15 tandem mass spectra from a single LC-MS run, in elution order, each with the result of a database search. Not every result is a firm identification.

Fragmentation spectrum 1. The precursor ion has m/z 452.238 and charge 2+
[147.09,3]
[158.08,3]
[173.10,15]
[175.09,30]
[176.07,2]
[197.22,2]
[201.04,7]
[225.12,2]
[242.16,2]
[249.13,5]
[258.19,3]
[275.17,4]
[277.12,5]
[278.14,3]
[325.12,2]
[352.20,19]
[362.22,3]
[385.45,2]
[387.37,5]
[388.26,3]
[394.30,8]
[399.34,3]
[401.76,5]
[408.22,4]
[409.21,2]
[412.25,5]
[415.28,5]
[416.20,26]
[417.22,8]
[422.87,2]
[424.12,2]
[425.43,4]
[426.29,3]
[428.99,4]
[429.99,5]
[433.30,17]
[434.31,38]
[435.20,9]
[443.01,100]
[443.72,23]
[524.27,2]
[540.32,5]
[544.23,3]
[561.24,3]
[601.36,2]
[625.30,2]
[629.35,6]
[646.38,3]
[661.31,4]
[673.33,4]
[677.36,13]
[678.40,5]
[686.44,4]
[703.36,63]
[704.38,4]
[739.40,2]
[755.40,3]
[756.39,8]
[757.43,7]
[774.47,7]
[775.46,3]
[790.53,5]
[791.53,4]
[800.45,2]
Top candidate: not identified

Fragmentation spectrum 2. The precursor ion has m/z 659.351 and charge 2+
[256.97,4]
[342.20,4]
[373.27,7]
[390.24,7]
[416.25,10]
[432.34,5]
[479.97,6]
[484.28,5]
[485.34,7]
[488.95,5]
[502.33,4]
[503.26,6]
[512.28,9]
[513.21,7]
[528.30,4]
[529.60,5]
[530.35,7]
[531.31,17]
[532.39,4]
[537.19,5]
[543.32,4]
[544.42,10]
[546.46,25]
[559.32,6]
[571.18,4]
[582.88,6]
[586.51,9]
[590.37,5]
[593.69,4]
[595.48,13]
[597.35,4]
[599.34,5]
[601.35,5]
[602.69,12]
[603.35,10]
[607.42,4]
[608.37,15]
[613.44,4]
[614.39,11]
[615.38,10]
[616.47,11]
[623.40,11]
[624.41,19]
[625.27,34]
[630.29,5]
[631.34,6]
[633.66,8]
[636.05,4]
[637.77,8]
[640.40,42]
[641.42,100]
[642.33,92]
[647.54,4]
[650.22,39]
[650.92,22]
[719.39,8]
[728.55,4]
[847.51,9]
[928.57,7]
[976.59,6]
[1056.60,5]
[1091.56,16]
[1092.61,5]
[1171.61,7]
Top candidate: IIDEKEAEKDK (98%)
Monoisotopic mass: 1316.6824 Da
Bonds covered: 9 of 10
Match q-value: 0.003
Protein: PTS system, fructose-specific IIC component (SAMN02745229_00588, A0A1M5TQ28)
Ion assignments: 342.20: b3; 373.27: y3-NH3; 390.24: y3; 488.95: y8++; 502.33: y4-NH3; 546.46: y9++; 586.51: b10++; 590.37: y5; 599.34: b5; 602.69: y10++; 650.22: prec-H2O++; 719.39: y6; 728.55: b6; 847.51: y7; 928.57: b8; 976.59: y8; 1056.60: b9; 1091.56: y9; 1092.61: y9 isotope; 1171.61: b10

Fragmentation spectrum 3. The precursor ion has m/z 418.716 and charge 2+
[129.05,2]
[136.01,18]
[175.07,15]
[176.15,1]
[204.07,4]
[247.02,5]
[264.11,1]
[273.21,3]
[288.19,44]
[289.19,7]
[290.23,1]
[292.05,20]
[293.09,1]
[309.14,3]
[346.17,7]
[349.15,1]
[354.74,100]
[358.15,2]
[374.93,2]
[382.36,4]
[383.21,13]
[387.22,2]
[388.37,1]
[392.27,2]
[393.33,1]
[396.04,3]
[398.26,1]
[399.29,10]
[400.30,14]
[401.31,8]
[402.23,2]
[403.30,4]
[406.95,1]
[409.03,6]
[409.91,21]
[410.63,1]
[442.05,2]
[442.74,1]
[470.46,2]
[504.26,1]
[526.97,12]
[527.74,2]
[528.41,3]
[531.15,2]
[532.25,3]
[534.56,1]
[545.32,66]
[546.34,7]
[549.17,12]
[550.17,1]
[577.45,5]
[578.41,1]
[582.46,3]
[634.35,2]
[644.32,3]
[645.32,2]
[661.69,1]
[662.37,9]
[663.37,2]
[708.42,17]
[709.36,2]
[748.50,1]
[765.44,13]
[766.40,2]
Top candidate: YGADAALR (40%)
Ion assignments: 175.07: y1; 273.21: y5++; 288.19: y2; 292.05: b3; 409.91: prec-H2O++; 531.15: b6-H2O; 545.32: y5; 546.34: y5 isotope; 549.17: b6; 550.17: b6 isotope; 644.32: b7-H2O; 662.37: b7; 663.37: b7 isotope

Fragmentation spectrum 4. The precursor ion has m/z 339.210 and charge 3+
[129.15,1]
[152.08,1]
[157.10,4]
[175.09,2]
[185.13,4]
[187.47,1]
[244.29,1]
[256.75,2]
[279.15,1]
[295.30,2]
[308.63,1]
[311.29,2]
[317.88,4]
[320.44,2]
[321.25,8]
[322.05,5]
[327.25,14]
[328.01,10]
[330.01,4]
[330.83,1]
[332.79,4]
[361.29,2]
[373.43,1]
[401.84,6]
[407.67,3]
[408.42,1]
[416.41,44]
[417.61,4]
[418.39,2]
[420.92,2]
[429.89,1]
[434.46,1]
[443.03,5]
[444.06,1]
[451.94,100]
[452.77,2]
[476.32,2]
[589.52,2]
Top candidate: IANKLDTLK (85%)
Monoisotopic mass: 1014.6073 Da
Bonds covered: 3 of 8
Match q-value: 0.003
Protein: Oligopeptide transport system ATP-binding protein (SAMN02745229_00300, A0A1M5QFY1)
Ion assignments: 157.10: a2; 185.13: b2; 361.29: y3; 416.41: y7++; 451.94: y8++

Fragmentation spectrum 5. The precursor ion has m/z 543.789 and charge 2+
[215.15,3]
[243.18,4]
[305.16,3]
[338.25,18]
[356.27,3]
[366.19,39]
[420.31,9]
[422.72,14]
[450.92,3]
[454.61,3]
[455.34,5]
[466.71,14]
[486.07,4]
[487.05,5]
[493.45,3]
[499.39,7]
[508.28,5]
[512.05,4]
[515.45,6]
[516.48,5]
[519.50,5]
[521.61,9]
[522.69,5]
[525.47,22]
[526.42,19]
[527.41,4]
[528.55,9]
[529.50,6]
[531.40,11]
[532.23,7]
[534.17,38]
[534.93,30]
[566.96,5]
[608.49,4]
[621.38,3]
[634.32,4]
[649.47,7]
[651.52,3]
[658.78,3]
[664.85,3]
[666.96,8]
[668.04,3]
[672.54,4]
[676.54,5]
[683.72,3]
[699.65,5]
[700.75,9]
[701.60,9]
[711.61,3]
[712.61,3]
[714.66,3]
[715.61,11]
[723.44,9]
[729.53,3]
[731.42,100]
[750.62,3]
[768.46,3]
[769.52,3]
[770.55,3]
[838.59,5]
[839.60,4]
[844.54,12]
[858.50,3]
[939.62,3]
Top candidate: EILPDVTGDK (85%)
Monoisotopic mass: 1085.5605 Da
Bonds covered: 5 of 9
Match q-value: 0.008
Protein: PmbA protein (SAMN02745229_00646, A0A1M5TWX6)
Ion assignments: 215.15: a2; 243.18: b2; 338.25: b3-H2O; 356.27: b3; 366.19: y7++; 420.31: y4; 422.72: y8++; 634.32: y6; 649.47: b6-H2O; 731.42: y7; 768.46: b7; 844.54: y8; 939.62: y9-H2O

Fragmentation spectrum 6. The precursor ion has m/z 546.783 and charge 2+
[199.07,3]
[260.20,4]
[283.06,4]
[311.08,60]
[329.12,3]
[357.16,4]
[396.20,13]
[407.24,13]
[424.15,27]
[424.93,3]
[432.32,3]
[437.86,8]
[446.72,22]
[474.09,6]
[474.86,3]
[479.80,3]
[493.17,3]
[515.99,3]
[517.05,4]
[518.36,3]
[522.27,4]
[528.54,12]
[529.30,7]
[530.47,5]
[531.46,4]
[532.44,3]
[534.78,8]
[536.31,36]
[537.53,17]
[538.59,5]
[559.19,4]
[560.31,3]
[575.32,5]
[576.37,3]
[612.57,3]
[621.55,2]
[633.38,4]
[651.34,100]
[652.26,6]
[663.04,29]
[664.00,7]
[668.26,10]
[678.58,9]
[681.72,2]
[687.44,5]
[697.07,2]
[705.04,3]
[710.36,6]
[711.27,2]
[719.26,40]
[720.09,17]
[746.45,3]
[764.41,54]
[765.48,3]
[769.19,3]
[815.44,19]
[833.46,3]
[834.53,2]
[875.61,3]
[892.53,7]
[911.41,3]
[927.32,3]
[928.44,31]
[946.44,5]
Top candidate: EAQLDEFIK (98%)
Monoisotopic mass: 1091.5499 Da
Bonds covered: 6 of 8
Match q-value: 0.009
Protein: ABC-type bacteriocin/lantibiotic exporter, contains an N-terminal double-glycine peptidase domain (SAMN02745229_01321, A0A1M5XTT3)
Ion assignments: 260.20: y2; 311.08: b3-H2O; 329.12: b3; 407.24: y3; 424.15: b4-H2O; 437.86: y7-H2O++; 446.72: y7++; 518.36: y4-H2O; 536.31: y4; 633.38: y5-H2O; 651.34: y5; 652.26: y5 isotope; 668.26: b6-H2O; 746.45: y6-H2O; 764.41: y6; 765.48: y6 isotope; 815.44: b7-H2O; 833.46: b7; 892.53: y7; 928.44: b8-H2O

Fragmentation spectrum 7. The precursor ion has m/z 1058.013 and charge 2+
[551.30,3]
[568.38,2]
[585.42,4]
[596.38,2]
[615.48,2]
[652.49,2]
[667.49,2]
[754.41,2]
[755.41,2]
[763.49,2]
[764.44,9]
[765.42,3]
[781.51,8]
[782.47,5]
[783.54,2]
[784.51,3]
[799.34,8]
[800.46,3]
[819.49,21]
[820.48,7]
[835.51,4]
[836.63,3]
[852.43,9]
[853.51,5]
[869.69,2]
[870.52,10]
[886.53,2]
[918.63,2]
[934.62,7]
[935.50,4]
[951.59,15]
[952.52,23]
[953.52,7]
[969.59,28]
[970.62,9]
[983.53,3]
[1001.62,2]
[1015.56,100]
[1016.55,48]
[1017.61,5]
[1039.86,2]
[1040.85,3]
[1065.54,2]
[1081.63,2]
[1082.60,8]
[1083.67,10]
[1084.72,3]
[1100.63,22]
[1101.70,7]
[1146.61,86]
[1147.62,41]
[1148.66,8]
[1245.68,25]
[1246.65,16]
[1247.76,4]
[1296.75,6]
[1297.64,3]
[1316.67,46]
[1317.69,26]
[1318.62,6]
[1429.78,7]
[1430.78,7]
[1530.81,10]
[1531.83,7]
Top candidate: ANNADVTIAVMPVPMEEASR (90%)
Monoisotopic mass: 2114.0136 Da
Bonds covered: 8 of 19
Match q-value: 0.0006
Protein: Glucose-1-phosphate adenylyltransferase (glgC, A0A1M5XXM6)
Ion assignments: 568.38: b6-NH3; 585.42: b6; 781.51: b8-H2O; 799.34: b8; 800.46: b8 isotope; 819.49: y7; 820.48: y7 isotope; 852.43: b9-H2O; 870.52: b9; 918.63: y8; 951.59: b10-H2O; 952.52: b10-NH3; 953.52: b10-NH3 isotope; 969.59: b10; 970.62: b10 isotope; 1015.56: y9; 1016.55: y9 isotope; 1082.60: b11-H2O; 1083.67: b11-NH3; 1084.72: b11-NH3 isotope; 1100.63: b11; 1101.70: b11 isotope; 1146.61: y10; 1147.62: y10 isotope; 1245.68: y11; 1246.65: y11 isotope; 1296.75: b13; 1297.64: b13 isotope; 1316.67: y12; 1317.69: y12 isotope; 1429.78: y13; 1430.78: y13 isotope; 1530.81: y14; 1531.83: y14 isotope

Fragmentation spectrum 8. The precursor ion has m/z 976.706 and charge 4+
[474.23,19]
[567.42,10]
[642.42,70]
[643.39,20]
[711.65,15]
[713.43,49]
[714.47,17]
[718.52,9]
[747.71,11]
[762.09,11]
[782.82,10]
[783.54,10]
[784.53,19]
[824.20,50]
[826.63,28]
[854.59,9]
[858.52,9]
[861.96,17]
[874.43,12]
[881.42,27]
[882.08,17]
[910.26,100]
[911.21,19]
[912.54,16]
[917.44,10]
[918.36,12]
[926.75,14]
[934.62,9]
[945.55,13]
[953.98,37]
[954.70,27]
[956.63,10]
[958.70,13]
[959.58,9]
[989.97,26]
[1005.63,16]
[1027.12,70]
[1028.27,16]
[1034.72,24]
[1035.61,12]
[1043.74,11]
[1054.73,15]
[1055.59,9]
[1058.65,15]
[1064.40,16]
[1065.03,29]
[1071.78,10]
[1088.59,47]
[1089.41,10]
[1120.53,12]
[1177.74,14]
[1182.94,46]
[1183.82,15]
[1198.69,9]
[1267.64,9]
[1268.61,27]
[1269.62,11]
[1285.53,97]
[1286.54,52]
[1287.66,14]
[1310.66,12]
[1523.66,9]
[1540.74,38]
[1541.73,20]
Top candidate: MEGQFSEFNSQPSAPTLSFGDPQPQAAAAQAAPAPETK (90%)
Monoisotopic mass: 3902.8057 Da
Bonds covered: 12 of 37
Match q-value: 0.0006
Protein: Uncharacterized conserved protein YaaN involved in tellurite resistance (SAMN02745229_02829, A0A1M5ZYL4)
Ion assignments: 474.23: y4; 642.42: y6; 643.39: y6 isotope; 711.65: y15++; 713.43: y7; 714.47: y7 isotope; 784.53: y8; 824.20: y17++; 910.26: y19++; 912.54: y9; 1027.12: y21++; 1034.72: b19-H2O++; 1043.74: b19++; 1054.73: y11; 1055.59: y11 isotope; 1120.53: b21-H2O++; 1182.94: y24++; 1267.64: b11-H2O; 1285.53: b11; 1286.54: b11 isotope; 1523.66: b14-NH3; 1540.74: b14; 1541.73: b14 isotope

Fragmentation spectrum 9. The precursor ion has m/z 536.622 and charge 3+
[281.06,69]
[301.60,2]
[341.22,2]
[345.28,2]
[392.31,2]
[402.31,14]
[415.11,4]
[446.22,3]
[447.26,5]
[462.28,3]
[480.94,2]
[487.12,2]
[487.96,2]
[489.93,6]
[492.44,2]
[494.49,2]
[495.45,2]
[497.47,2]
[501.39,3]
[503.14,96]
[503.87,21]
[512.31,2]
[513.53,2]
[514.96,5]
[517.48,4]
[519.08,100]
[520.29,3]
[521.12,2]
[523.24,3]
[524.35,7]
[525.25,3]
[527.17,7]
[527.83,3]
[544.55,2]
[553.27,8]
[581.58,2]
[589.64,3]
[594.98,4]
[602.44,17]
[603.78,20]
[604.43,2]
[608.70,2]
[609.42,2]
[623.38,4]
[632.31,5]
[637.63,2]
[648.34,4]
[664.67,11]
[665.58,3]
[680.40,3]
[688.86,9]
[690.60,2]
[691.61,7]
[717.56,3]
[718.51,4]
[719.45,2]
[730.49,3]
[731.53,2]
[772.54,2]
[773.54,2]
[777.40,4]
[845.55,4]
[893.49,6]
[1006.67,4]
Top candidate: NHGQLLDDIVTGLGR (95%)
Monoisotopic mass: 1606.8427 Da
Bonds covered: 5 of 14
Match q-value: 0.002
Protein: MutS domain V (SAMN02745229_01046, A0A1M5WK65)
Ion assignments: 281.06: a3; 345.28: y3; 402.31: y4; 447.26: b8++; 503.87: b9++; 602.44: y6; 603.78: b11++; 688.86: b13++; 893.49: b8; 1006.67: b9

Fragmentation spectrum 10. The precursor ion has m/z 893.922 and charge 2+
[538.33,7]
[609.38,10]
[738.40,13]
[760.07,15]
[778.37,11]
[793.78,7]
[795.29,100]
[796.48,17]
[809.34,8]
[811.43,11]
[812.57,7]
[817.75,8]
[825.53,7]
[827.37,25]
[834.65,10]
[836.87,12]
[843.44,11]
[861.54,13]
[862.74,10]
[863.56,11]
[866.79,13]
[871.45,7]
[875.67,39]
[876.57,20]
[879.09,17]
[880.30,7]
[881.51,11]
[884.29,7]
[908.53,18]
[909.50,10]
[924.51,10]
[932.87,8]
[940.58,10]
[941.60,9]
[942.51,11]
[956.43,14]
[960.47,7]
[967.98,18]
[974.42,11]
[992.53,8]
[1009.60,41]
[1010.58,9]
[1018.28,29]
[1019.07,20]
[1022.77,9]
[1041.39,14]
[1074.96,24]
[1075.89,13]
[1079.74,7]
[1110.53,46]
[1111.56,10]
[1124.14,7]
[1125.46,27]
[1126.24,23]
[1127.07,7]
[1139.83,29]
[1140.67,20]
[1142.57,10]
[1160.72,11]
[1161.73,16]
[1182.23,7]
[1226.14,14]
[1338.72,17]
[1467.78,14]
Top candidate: unknown

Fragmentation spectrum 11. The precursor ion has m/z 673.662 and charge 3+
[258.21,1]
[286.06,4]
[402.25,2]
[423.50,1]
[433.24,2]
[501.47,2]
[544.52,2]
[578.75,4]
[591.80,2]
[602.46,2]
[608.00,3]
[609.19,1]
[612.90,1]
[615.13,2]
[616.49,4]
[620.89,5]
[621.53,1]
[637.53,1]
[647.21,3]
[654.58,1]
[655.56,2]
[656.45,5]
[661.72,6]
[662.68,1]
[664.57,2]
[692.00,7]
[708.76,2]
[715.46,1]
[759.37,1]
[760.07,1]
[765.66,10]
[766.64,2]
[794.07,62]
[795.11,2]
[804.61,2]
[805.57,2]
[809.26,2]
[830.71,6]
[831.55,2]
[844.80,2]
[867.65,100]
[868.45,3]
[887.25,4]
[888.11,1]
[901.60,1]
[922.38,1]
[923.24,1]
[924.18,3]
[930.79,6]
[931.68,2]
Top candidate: DGLFGFASIAEYSDEAAKK (90%)
Monoisotopic mass: 2017.9633 Da
Bonds covered: 6 of 18
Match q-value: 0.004
Protein: TldD protein (SAMN02745229_01034, A0A1M5WJA1)
Ion assignments: 286.06: b3; 433.24: b4; 656.45: y12++; 692.00: y13++; 765.66: y14++; 794.07: y15++; 867.65: y16++; 924.18: y17++

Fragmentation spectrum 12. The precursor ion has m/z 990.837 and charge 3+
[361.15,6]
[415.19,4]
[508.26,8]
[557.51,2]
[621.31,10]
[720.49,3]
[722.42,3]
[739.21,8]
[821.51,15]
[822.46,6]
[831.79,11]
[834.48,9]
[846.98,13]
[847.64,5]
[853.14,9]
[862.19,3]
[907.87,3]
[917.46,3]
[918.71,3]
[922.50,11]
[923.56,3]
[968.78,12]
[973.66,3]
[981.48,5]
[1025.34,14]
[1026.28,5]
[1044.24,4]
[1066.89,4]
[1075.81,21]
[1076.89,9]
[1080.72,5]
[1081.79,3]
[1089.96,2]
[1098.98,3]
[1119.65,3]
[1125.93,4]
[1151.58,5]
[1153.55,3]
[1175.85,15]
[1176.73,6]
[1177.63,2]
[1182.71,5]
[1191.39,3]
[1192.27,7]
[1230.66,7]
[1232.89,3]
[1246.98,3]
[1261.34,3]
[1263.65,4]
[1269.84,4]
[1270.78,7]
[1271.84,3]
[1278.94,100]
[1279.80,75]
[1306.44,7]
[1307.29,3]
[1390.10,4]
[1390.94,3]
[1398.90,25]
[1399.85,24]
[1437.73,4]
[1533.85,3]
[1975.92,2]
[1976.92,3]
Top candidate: DLGEPPLVTPSSQIVGTQAVM[Oxidation]NVLM[Oxidation]GER (99%)
Monoisotopic mass: 2969.4838 Da
Bonds covered: 13 of 27
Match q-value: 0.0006
Protein: Oxaloacetate decarboxylase, alpha subunit (SAMN02745229_02299, A0A1M5ZJA4)
Ion assignments: 361.15: y3; 415.19: b4; 508.26: y4; 621.31: y5; 720.49: y6; 722.42: b7; 821.51: b8; 822.46: b8 isotope; 834.48: y7; 922.50: b9; 923.56: b9 isotope; 981.48: y8; 1025.34: y19++; 1075.81: y20++; 1151.58: y10; 1175.85: b23++; 1269.84: y24-H2O++; 1278.94: y24++; 1398.90: b27++; 1437.73: y13; 1533.85: b15

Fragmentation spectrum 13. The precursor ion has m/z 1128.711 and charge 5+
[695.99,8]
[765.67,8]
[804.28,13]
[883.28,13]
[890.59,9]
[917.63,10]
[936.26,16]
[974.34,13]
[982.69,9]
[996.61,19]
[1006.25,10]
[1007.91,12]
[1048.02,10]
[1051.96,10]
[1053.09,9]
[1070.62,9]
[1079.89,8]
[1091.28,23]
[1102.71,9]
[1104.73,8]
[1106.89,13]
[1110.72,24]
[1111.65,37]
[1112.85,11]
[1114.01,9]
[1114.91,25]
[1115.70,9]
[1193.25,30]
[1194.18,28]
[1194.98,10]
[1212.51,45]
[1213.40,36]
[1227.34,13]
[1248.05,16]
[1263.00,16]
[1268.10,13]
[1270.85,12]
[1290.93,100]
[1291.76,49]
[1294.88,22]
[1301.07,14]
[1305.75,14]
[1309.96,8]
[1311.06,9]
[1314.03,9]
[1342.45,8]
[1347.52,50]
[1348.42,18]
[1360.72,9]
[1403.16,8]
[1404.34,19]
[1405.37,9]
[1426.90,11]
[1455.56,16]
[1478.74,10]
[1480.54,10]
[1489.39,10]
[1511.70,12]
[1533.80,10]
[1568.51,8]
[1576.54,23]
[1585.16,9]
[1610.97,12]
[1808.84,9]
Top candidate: unassigned

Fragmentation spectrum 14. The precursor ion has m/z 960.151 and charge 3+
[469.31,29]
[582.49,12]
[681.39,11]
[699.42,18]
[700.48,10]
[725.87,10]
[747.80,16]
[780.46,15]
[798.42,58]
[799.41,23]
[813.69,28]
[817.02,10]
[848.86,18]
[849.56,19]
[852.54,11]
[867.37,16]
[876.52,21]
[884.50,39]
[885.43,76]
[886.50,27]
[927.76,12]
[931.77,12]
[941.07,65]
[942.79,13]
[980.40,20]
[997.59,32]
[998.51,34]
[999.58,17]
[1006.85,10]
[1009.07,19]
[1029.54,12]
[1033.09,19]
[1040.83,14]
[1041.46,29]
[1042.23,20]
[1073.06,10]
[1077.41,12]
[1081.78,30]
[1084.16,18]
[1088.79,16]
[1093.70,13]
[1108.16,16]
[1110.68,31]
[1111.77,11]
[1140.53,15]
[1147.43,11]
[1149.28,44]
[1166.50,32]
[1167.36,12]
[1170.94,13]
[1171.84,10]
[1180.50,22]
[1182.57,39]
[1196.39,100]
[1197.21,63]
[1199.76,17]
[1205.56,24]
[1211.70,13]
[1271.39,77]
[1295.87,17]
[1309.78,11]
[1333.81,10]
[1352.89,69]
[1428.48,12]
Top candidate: ENQVDIDPQTAGLLMAAILSDTLMYR (90%)
Monoisotopic mass: 2877.4252 Da
Bonds covered: 16 of 25
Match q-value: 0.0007
Protein: inorganic diphosphatase (SAMN02745229_00375, A0A1M5SRM7)
Ion assignments: 469.31: y3; 681.39: b6-H2O; 699.42: b6; 700.48: b6 isotope; 747.80: b14++; 798.42: y6; 799.41: y6 isotope; 813.69: b15++; 848.86: b16++; 867.37: y7-H2O; 884.50: b17++; 885.43: y7; 886.50: y7 isotope; 941.07: b18++; 997.59: b19++; 998.51: y8; 999.58: y8 isotope; 1033.09: y19++; 1140.53: b10; 1147.43: y21++; 1149.28: b22++; 1182.57: y10; 1205.56: b23++; 1211.70: b11; 1271.39: b24++; 1352.89: b25++

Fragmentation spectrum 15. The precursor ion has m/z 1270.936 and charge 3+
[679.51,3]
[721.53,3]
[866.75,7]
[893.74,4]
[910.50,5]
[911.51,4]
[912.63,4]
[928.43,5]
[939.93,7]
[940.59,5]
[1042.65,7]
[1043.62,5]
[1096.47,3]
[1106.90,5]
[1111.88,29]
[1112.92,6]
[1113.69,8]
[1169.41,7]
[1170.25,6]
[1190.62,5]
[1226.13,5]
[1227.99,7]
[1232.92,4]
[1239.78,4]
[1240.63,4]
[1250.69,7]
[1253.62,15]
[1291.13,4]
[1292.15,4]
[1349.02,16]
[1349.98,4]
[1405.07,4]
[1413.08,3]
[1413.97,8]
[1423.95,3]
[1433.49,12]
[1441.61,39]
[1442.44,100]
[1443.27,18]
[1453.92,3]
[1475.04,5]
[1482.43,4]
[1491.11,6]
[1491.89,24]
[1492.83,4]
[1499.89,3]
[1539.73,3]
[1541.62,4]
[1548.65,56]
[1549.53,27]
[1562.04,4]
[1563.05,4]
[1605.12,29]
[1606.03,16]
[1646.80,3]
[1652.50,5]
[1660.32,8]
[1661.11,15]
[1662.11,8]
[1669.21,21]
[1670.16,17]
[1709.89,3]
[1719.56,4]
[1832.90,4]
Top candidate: no confident match

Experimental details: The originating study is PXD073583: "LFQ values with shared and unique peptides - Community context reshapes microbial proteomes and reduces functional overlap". Cell pellets sonicated, proteins separated by SDS-PAGE with in-gel digestion, or S-Trap plus basic pH reversed-phase fractionation for pairwise pellets; supernatants enriched with StrataClean beads then gel. C18 nanoLC, CID data-dependent MS/MS on LTQ Orbitrap, Velos Pro or Elite. Conditions of this sample: medium: YCFA medium. Cleavage enzyme: trypsin. The fragmentation method was CID. Expect fragment mass errors of up to 0.5 m/z.